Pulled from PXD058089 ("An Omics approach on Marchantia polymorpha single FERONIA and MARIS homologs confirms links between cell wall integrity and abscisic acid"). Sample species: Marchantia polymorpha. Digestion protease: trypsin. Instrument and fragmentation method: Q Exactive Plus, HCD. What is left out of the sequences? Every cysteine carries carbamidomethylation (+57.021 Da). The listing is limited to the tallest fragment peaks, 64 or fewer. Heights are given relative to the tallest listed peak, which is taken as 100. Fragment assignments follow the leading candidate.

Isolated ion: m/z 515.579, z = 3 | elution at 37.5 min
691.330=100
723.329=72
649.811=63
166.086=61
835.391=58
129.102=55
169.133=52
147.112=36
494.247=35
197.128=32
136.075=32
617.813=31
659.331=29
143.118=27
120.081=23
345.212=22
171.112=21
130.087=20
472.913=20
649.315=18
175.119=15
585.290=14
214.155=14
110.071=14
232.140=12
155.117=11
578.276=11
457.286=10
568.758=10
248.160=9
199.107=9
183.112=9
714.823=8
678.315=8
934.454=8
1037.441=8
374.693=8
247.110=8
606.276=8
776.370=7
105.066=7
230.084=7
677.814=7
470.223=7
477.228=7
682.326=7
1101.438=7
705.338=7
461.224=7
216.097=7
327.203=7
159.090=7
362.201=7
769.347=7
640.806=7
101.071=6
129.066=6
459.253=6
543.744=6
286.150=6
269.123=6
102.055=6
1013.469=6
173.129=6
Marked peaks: 147.112: y1; 248.160: y2; 345.212: y3; 459.253: y4; 769.347: y6; 1013.469: y8; 585.290: y9^2; 649.811: y10^2; 723.329: y11^2; 247.110: b2; 776.370: b6; 470.223: b7^2; 543.744: b8^2; 129.102: y1-H2O; 130.087: y1-NH3; 327.203: y3-H2O; 617.813: y10-CH4SO^2; 640.806: y10-H2O^2; 691.330: y11-CH4SO^2; 714.823: y11-NH3^2; 183.112: b2-CH4SO; 461.224: b7-H2O^2; 494.247: p-CH4SO^3; 102.055: imm(E); 120.081: imm(F); 136.075: imm(Y)
Peptide candidates:
1. VM[Oxidation]ERPFYM[Oxidation]NPTK (confident)
Chemical formula: C68H105N17O20S2
Theoretical neutral mass: 1543.7163 Da
Intensity explained: 52%
Bond coverage: 10 of 11
Measured neutral mass: 1543.715 Da